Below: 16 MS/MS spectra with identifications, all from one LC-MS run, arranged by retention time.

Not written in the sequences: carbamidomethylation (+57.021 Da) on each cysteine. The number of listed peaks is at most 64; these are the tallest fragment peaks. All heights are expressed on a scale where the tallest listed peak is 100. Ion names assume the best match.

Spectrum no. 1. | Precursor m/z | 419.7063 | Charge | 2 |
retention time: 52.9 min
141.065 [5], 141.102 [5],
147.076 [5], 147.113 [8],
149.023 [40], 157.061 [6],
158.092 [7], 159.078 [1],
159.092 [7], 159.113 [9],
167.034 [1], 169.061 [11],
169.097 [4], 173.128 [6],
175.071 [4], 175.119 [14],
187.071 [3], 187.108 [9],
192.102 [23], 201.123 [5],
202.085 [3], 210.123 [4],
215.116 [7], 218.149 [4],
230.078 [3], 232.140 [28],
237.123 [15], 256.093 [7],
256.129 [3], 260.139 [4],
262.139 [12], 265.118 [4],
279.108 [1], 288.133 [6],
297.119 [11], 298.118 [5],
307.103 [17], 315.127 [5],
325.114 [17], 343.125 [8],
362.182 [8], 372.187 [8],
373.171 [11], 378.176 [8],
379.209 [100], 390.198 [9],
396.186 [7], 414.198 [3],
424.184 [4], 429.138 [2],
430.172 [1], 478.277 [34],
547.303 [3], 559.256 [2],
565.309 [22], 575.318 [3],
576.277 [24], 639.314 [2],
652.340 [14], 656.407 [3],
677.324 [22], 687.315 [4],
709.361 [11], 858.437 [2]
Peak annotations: 175.12 = y1 | 232.14 = y2 | 379.21 = y3 | 478.28 = y4 | 565.31 = y5 | 652.34 = y6 | 709.36 = y7 | 187.07 = b2 | 158.09 = y1-NH3 | 215.12 = y2-NH3 | 362.18 = y3-NH3 | 547.30 = y5-H2O | 169.06 = b2-H2O | 256.09 = b3-H2O | 343.13 = b4-H2O | 159.08 = a2 | 147.08 = internal SS-CO | 157.06 = internal SS-H2O | 159.11 = internal SV-CO | 169.10 = internal SV-H2O | 175.07 = internal SS | 187.11 = internal SV
Best match: EGSSVFGR (prob. 99%)
Modified residues: none | Elemental formula: C35H55N11O13

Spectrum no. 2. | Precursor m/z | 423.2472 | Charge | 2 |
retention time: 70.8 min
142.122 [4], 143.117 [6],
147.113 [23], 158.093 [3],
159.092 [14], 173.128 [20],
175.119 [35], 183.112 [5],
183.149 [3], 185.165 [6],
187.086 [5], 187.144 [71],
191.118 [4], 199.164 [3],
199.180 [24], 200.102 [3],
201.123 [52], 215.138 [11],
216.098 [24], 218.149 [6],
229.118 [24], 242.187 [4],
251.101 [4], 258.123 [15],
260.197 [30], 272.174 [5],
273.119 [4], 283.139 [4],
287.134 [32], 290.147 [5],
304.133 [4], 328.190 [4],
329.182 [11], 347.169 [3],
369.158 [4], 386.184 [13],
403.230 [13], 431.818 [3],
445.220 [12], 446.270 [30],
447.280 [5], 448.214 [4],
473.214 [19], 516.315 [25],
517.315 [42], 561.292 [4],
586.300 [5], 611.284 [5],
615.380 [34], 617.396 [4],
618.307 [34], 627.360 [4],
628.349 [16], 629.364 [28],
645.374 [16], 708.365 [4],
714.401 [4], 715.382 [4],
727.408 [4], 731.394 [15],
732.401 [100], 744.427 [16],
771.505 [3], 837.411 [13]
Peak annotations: 147.11 = y1 | 260.20 = y2 | 446.27 = y3 | 517.32 = y4 | 645.37 = y5 | 732.40 = y6 | 201.12 = b2 | 329.18 = b3 | 586.30 = b5 | 242.19 = y2-H2O | 628.35 = y5-NH3 | 714.40 = y6-H2O | 715.38 = y6-NH3 | 183.11 = b2-H2O | 173.13 = a2 | 287.13 = internal SQA | 386.18 = internal QAW | 473.21 = internal SQAW | 159.09 = immonium W
Best match: ISQAWLK (prob. 99%)
Modified residues: none | Elemental formula: C40H64N10O10

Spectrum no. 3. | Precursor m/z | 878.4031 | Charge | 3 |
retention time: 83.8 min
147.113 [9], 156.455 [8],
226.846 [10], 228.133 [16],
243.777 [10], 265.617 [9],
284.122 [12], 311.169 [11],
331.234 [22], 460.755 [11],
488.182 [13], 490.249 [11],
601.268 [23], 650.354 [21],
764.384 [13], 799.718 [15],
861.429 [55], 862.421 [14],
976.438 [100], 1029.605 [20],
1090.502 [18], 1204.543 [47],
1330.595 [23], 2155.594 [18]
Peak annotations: 147.11 = y1 | 490.25 = y4 | 861.43 = y8 | 1090.50 = y10 | 1204.54 = y11 | 976.44 = b8 | 1330.60 = b12 | 228.13 = internal GAV | 284.12 = internal PEG
Best match: TRPDIYDDPEGAVNNDGNTVDVEK (prob. 90%)
Modified residues: none | Elemental formula: C109H169N31O45

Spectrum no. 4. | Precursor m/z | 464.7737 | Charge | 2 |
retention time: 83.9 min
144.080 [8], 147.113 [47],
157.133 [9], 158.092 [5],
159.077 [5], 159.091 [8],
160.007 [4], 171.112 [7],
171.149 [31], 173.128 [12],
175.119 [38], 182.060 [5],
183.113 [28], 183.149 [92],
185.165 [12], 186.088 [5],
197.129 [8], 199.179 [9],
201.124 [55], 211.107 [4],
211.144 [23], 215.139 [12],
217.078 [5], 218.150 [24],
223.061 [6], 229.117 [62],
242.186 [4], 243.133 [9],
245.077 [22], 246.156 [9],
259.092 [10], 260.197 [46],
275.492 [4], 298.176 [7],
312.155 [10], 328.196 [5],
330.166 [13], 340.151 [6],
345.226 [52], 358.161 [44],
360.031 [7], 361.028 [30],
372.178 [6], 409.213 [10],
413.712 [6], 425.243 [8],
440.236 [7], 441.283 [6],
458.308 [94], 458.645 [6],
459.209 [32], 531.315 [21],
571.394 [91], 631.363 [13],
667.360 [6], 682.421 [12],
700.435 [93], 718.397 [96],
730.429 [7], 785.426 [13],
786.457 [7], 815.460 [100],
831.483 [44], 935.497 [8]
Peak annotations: 175.12 = y1 | 246.16 = y2 | 345.23 = y3 | 458.31 = y4 | 571.39 = y5 | 700.44 = y6 | 815.46 = y7 | 229.12 = b2 | 358.16 = b3 | 158.09 = y1-NH3 | 328.20 = y3-NH3 | 441.28 = y4-NH3 | 682.42 = y6-H2O | 211.11 = b2-H2O | 340.15 = b3-H2O | 201.12 = a2 | 330.17 = a3 | 171.11 = internal VA | 215.14 = internal EL-CO | 243.13 = internal EL | 245.08 = internal DE
Best match: LDELIVAR (prob. 90%)
Modified residues: none | Elemental formula: C41H73N11O13

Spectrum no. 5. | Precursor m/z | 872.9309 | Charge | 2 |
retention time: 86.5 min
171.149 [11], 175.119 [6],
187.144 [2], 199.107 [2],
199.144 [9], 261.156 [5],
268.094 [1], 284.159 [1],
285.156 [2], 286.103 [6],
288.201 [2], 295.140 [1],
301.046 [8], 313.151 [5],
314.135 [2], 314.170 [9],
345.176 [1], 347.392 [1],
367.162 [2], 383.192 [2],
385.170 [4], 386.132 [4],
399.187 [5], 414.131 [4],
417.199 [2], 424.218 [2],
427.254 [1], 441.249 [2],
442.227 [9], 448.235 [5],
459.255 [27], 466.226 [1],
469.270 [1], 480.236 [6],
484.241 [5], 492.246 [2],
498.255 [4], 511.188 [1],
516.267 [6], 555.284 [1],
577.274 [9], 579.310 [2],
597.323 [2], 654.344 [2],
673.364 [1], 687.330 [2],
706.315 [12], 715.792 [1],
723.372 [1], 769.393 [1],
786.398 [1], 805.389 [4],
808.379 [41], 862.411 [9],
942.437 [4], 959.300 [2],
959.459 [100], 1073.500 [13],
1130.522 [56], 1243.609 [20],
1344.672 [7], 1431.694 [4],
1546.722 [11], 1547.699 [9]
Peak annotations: 175.12 = y1 | 288.20 = y2 | 448.24 = y3 | 577.27 = y4 | 706.32 = y5 | 805.39 = y6 | 862.41 = y7 | 959.46 = y8 | 480.24 = y8²⁺ | 1073.50 = y9 | 1130.52 = y10 | 1243.61 = y11 | 1344.67 = y12 | 1431.69 = y13 | 1546.72 = y14 | 199.14 = b2 | 314.17 = b3 | 786.40 = b8 | 942.44 = y8-NH3 | 383.19 = b4-H2O | 484.24 = b5-H2O | 597.32 = b6-H2O | 654.34 = b7-H2O | 171.15 = a2 | 285.16 = internal LGN | 417.20 = internal DSTL
Best match: VVDSTLGNPGVEECIR (prob. 99%)
Modified residues: only the fixed ones | Elemental formula: C72H121N21O27S

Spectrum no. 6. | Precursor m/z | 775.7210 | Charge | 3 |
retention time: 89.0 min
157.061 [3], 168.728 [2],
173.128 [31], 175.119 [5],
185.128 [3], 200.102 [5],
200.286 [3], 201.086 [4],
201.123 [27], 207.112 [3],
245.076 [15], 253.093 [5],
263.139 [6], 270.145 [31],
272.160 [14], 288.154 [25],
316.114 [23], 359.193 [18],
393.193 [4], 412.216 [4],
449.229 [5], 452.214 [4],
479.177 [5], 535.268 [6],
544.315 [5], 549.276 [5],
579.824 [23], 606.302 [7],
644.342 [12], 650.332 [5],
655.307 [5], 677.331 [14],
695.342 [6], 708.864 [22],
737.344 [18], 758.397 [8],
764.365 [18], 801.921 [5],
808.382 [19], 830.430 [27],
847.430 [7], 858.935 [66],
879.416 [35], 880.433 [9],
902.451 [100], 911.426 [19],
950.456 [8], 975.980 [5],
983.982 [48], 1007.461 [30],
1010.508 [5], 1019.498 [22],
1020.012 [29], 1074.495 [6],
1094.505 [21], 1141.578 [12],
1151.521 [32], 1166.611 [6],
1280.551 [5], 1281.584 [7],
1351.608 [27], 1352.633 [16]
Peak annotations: 175.12 = y1 | 549.28 = y4 | 579.82 = y10²⁺ | 644.34 = y11²⁺ | 708.86 = y12²⁺ | 758.40 = y13²⁺ | 801.92 = y14²⁺ | 830.43 = y15²⁺ | 858.94 = y16²⁺ | 902.45 = y17²⁺ | 983.98 = y18²⁺ | 1019.50 = y19²⁺ | 288.15 = b3 | 359.19 = b4 | 157.06 = b2-H2O | 270.15 = b3-H2O | 880.43 = b18-NH3²⁺ | 185.13 = internal LA
Best match: SSLAYSGGSVEEPLSGVRPNYR (prob. 99%)
Modified residues: none | Elemental formula: C100H157N29O35
Probable second peptide in the scan: TVAEGSGAAAMAAAMSR/2 at m/z 776.37, with 201.12 = b2 | 272.16 = b3 | 393.19 = y3 | 535.27 = y5 | 606.30 = y6 | 737.34 = y7 | 808.38 = y8 | 879.42 = y9 | 950.46 = y10 | 1094.51 = y12 | 1151.52 = y13 | 1351.61 = y15

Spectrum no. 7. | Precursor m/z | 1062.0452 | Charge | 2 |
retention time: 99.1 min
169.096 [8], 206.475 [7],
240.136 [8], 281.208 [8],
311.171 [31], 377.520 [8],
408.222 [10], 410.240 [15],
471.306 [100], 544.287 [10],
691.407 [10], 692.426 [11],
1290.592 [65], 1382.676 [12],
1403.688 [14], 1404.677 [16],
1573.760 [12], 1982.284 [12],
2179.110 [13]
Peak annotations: 471.31 = y4 | 1290.59 = y11 | 1403.69 = y12 | 1573.76 = y14 | 240.14 = b3 | 311.17 = b4 | 408.22 = b5 | 169.10 = internal AP | 410.24 = internal PAAAV
Best match: AAPAPAAAVIPFDTDEDPRAK (prob. 90%)
Modified residues: none | Elemental formula: C94H147N25O31

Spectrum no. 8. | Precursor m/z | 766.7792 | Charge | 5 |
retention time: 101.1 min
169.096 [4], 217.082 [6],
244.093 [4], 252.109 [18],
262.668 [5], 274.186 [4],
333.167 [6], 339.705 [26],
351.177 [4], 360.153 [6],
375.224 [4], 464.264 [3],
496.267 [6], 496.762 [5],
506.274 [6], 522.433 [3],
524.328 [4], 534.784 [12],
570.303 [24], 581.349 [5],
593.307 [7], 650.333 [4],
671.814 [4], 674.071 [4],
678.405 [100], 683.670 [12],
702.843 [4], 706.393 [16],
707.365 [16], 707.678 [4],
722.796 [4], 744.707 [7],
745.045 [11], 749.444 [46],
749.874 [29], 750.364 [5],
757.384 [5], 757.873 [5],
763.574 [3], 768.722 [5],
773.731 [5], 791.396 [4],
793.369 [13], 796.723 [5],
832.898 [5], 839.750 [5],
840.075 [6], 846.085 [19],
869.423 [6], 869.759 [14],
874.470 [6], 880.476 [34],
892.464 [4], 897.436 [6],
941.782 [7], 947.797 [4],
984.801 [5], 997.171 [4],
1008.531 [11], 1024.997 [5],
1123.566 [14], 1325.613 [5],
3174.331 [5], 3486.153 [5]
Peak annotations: 274.19 = y2 | 524.33 = y4 | 262.67 = y4²⁺ | 581.35 = y5 | 678.41 = y6 | 339.71 = y6²⁺ | 749.44 = y7 | 375.22 = y7²⁺ | 880.48 = y8 | 1008.53 = y9 | 1123.57 = y10 | 1025.00 = y19²⁺ | 683.67 = y19³⁺ | 252.11 = b2 | 351.18 = b3 | 464.26 = b4 | 593.31 = b5 | 706.39 = b6 | 874.47 = b8 | 506.27 = b9²⁺ | 534.78 = b10²⁺ | 570.30 = b11²⁺ | 749.87 = b14²⁺ | 744.71 = b21³⁺ | 773.73 = b22³⁺ | 869.42 = b25³⁺ | 496.27 = y9-NH3²⁺ | 333.17 = b3-H2O | 832.90 = b16-H2O²⁺ | 169.10 = internal PA | 217.08 = internal SE | 244.09 = internal DQ | 360.15 = internal PFD | 745.05 = b21³⁺ M+1 | 869.76 = b25³⁺ M+1
Best match: HNVIEIPAHGAPFDPSVHEALSSEATDQMAPGHIVR (prob. 99%)
Modified residues: none | Elemental formula: C167H257N49O53S

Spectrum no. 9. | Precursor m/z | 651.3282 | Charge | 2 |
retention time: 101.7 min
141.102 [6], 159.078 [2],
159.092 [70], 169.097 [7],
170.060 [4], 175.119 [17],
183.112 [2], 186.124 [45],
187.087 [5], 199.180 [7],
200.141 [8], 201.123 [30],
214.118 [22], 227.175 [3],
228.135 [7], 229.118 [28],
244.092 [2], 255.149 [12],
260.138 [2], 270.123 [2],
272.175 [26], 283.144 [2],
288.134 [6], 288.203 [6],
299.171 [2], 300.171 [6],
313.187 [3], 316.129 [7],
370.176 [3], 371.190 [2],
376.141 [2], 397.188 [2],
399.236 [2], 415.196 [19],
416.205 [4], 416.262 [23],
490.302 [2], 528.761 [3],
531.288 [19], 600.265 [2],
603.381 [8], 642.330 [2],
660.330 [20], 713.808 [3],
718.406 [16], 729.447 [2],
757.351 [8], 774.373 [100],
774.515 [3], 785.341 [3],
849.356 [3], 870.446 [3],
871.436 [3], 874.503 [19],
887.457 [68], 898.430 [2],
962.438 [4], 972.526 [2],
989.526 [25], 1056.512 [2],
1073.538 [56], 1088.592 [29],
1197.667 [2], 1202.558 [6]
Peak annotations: 175.12 = y1 | 288.20 = y2 | 416.26 = y3 | 531.29 = y4 | 660.33 = y5 | 774.37 = y6 | 887.46 = y7 | 1073.54 = y8 | 229.12 = b2 | 415.20 = b3 | 642.33 = b5 | 399.24 = y3-NH3 | 757.35 = y6-NH3 | 1056.51 = y8-NH3 | 528.76 = y8-NH3²⁺ | 397.19 = b3-H2O | 201.12 = a2 | 200.14 = internal LN-CO | 228.14 = internal LN | 244.09 = internal NE | 272.18 = internal WL-CO | 288.13 = internal EW-CO | 300.17 = internal WL | 316.13 = internal EW | 159.09 = immonium W
Best match: VEWLNEDQLR (prob. 85%); alternatively VEWINEDQLR (prob. 10%)
Modified residues: none | Elemental formula: C57H88N16O19
Probable second peptide in the scan: NVVDGVDITTIR/2 at m/z 651.36, with 214.12 = b2 | 313.19 = b3 | 603.38 = y5 | 718.41 = y6 | 874.50 = y8 | 989.53 = y9 | 1088.59 = y10

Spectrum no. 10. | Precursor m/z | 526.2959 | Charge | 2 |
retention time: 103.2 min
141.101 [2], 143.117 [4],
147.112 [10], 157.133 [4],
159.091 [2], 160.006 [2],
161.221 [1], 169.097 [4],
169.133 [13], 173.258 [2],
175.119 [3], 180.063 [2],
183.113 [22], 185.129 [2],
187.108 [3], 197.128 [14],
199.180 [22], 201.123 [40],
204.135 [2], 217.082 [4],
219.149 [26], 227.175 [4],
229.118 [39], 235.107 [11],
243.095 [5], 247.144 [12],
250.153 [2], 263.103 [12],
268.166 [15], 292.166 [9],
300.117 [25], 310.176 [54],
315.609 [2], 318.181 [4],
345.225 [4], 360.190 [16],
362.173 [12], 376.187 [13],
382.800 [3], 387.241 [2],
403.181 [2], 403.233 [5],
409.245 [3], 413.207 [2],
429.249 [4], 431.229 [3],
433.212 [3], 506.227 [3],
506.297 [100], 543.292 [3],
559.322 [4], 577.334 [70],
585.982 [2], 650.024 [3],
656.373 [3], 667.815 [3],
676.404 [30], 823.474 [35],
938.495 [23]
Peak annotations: 147.11 = y1 | 310.18 = y2 | 409.25 = y3 | 506.30 = y4 | 577.33 = y5 | 676.40 = y6 | 823.47 = y7 | 938.50 = y8 | 229.12 = b2 | 376.19 = b3 | 292.17 = y2-H2O | 201.12 = a2 | 141.10 = internal AP-CO | 169.10 = internal AP | 169.13 = internal PV-CO | 197.13 = internal PV | 219.15 = internal FV-CO | 235.11 = internal DF-CO | 247.14 = internal FV | 263.10 = internal DF | 268.17 = internal VAP | 318.18 = internal FVA | 360.19 = internal PVY | 362.17 = internal DFV | 431.23 = internal APVY
Best match: LDFVAPVYK (prob. 99%)
Modified residues: none | Elemental formula: C52H78N10O13

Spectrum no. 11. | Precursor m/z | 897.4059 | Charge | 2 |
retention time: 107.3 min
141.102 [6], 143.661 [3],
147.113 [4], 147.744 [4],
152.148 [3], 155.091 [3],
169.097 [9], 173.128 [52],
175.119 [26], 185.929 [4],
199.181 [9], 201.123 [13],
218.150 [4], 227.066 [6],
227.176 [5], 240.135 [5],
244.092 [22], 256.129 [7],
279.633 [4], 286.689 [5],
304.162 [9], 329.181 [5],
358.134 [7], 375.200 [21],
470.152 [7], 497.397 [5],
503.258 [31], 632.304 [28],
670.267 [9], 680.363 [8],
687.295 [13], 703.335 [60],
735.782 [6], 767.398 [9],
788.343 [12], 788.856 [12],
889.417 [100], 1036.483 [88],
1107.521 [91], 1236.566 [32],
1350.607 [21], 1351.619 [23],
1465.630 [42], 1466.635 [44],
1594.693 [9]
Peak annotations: 175.12 = y1 | 304.16 = y2 | 375.20 = y3 | 503.26 = y4 | 632.30 = y5 | 703.34 = y6 | 889.42 = y7 | 1036.48 = y8 | 1107.52 = y9 | 1236.57 = y10 | 1350.61 = y11 | 1465.63 = y12 | 201.12 = b2 | 329.18 = b3 | 687.30 = b6 | 788.34 = y13-H2O²⁺ | 670.27 = b6-NH3 | 173.13 = a2 | 244.09 = internal QD | 358.13 = internal QDN | 1351.62 = y11 M+1 | 1466.64 = y12 M+1
Best match: SIQDNEAFWAEQAER (prob. 99%)
Modified residues: none | Elemental formula: C77H112N22O28

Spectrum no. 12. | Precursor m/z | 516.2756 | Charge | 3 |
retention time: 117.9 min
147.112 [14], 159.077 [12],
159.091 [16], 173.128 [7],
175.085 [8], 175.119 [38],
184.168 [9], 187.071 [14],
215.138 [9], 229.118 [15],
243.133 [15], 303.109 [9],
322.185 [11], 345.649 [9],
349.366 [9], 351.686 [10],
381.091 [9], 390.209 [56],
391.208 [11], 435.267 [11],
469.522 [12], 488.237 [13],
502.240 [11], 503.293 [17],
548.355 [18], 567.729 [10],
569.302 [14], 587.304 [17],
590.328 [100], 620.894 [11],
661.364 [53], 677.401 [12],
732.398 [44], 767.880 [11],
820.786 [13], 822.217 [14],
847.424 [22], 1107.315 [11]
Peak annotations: 175.12 = y1 | 390.21 = y3 | 503.29 = y4 | 590.33 = y5 | 661.36 = y6 | 732.40 = y7 | 847.42 = y8 | 488.24 = b5 | 587.30 = b6 | 322.19 = y6-H2O²⁺ | 569.30 = b6-H2O | 159.08 = internal AS | 187.07 = internal DA | 215.14 = internal IE-CO | 229.12 = internal ID | 243.13 = internal IE
Best match: SSIEAVIDAASINTR (prob. 99%)
Modified residues: none | Elemental formula: C64H111N19O25

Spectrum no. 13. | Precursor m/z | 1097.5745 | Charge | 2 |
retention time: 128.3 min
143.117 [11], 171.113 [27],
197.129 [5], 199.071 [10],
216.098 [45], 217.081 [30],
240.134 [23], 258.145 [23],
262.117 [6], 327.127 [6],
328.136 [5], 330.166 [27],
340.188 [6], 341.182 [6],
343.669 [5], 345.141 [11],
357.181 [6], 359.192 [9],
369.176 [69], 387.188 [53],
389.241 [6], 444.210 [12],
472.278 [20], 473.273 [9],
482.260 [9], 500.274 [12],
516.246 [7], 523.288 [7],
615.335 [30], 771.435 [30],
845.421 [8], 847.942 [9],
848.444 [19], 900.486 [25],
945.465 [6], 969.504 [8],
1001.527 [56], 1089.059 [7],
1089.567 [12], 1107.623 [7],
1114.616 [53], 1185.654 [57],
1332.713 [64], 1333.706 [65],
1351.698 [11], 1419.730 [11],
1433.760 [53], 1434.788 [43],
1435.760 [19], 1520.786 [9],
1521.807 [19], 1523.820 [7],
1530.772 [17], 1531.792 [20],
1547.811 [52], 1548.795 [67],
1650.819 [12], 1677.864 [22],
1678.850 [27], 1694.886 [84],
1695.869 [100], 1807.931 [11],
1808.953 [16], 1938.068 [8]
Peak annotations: 389.24 = y3 | 615.34 = y5 | 771.44 = y6 | 900.49 = y7 | 1001.53 = y8 | 1114.62 = y9 | 1185.65 = y10 | 1332.71 = y11 | 1433.76 = y12 | 1547.81 = y13 | 1694.89 = y14 | 847.94 = y14²⁺ | 171.11 = b2 | 258.15 = b3 | 387.19 = b4 | 500.27 = b5 | 1530.77 = y13-NH3 | 1677.86 = y14-NH3 | 240.13 = b3-H2O | 369.18 = b4-H2O | 482.26 = b5-H2O | 143.12 = a2 | 359.19 = a4 | 472.28 = a5 | 1089.06 = precursor-NH3²⁺ | 199.07 = internal SE-H2O | 216.10 = internal NT | 217.08 = internal SE | 262.12 = internal FN | 330.17 = internal LSE | 340.19 = internal PEL | 1089.57 = precursor-NH3²⁺ M+1 | 1333.71 = y11 M+1
Best match: GLSEIFNTFALTERPELEK (prob. 99%)
Modified residues: none | Elemental formula: C99H156N24O32

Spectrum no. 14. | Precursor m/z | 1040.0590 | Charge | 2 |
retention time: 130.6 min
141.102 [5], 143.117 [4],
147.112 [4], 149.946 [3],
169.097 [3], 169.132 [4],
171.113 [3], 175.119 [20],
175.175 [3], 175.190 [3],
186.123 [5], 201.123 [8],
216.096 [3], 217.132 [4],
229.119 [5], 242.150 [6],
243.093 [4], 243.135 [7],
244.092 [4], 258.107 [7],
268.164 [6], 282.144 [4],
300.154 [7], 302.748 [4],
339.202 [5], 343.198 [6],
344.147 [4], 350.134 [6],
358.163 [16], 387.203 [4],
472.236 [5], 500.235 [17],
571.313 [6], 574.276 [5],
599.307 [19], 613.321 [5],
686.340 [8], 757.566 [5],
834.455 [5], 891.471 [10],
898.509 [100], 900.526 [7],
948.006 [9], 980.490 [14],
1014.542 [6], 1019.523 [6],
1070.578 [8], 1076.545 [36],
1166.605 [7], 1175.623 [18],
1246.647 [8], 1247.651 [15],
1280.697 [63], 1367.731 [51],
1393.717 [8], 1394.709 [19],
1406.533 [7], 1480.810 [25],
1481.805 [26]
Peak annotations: 175.12 = y1 | 898.51 = y9 | 1280.70 = y13 | 1367.73 = y14 | 1480.81 = y15 | 258.11 = b3 | 500.24 = b5 | 599.31 = b6 | 1166.61 = y12-NH3 | 472.24 = a5 | 571.31 = a6 | 143.12 = internal GL-CO | 171.11 = internal GL | 201.12 = internal IS | 229.12 = internal EV | 242.15 = internal LGA | 243.14 = internal LE | 268.16 = internal PLG | 282.14 = internal EGL-H2O | 300.15 = internal EGL | 1481.81 = y15 M+1
Best match: AEGLEVISPLGDPSNLGALAR (prob. 90%)
Modified residues: none | Elemental formula: C90H151N25O31

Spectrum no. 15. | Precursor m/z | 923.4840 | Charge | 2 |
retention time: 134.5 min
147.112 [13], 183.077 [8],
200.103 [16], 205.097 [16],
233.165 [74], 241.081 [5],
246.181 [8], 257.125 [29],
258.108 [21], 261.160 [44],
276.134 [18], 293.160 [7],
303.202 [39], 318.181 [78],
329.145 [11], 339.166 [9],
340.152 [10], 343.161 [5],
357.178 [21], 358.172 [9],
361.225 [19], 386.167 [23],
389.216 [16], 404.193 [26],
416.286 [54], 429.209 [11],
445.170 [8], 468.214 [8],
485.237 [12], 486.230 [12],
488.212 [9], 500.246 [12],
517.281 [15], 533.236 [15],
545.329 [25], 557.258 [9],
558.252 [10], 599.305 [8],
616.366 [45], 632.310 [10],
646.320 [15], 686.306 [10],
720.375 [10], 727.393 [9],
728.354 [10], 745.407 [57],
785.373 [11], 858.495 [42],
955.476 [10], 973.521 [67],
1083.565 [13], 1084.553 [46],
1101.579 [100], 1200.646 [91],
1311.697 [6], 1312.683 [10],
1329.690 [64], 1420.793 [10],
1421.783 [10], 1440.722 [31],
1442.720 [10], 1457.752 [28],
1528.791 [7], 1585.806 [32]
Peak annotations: 147.11 = y1 | 246.18 = y2 | 303.20 = y3 | 416.29 = y4 | 545.33 = y5 | 616.37 = y6 | 745.41 = y7 | 858.50 = y8 | 973.52 = y9 | 1200.65 = y11 | 1329.69 = y12 | 1457.75 = y13 | 1528.79 = y14 | 1585.81 = y15 | 261.16 = b2 | 318.18 = b3 | 389.22 = b4 | 517.28 = b5 | 646.32 = b6 | 727.39 = y7-H2O | 1084.55 = y10-NH3 | 1440.72 = y13-NH3 | 720.38 = y13-H2O²⁺ | 500.25 = b5-NH3 | 728.35 = b7-NH3 | 233.17 = a2 | 361.23 = a4 | 200.10 = internal AQ | 205.10 = internal FG | 257.13 = internal GAQ | 258.11 = internal QE | 276.13 = internal FGA | 329.15 = internal AQE | 339.17 = internal QEV-H2O | 343.16 = internal VQD | 357.18 = internal QEV | 386.17 = internal GAQE | 404.19 = internal FGAQ | 485.24 = internal QEVQ
Best match: IFGAQEVQDIEAELGVK (prob. 99%)
Modified residues: none | Elemental formula: C82H132N20O28

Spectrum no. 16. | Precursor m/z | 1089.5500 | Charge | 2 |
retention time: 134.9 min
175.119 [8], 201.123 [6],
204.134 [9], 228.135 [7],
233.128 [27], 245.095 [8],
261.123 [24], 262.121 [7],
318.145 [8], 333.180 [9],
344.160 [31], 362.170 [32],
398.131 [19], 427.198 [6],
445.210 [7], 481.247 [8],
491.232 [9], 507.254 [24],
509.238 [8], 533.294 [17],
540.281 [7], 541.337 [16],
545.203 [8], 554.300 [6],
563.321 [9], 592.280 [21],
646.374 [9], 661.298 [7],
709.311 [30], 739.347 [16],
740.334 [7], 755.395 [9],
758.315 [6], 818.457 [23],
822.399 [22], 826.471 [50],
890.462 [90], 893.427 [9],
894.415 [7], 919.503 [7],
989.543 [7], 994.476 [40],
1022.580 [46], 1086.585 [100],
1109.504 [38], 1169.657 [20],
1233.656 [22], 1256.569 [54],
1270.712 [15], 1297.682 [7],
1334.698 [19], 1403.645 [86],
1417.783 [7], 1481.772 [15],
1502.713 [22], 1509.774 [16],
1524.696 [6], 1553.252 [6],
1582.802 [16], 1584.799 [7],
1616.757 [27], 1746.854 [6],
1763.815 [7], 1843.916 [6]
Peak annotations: 204.13 = y2 | 333.18 = y3 | 533.29 = y5 | 646.37 = y6 | 890.46 = y8 | 989.54 = y9 | 1086.59 = y10 | 1233.66 = y11 | 1334.70 = y12 | 1481.77 = y13 | 1582.80 = y14 | 826.47 = y8-CH4SO | 1022.58 = y10-CH4SO | 1169.66 = y11-CH4SO | 318.15 = b3-H2O | 344.16 = internal TPY-H2O | 362.17 = internal TPY | 445.21 = internal PM[Oxidation]IS | 509.24 = internal PYTF | 554.30 = internal PVPM[Oxidation]I
Best match: FSTPYTFTFPVPM[Oxidation]ISIEGK (prob. 99%)
Modified residues: oxidation on M13 | Elemental formula: C104H152N20O29S

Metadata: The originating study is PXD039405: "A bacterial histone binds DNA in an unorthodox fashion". Recorded for this sample: organism: Bdellovibrio bacteriovorus; material: cells; extract: whole cell extract; method: Q Exactive, HCD, 120 min gradient. Protease: trypsin. The technique used to fragment the peptides was HCD.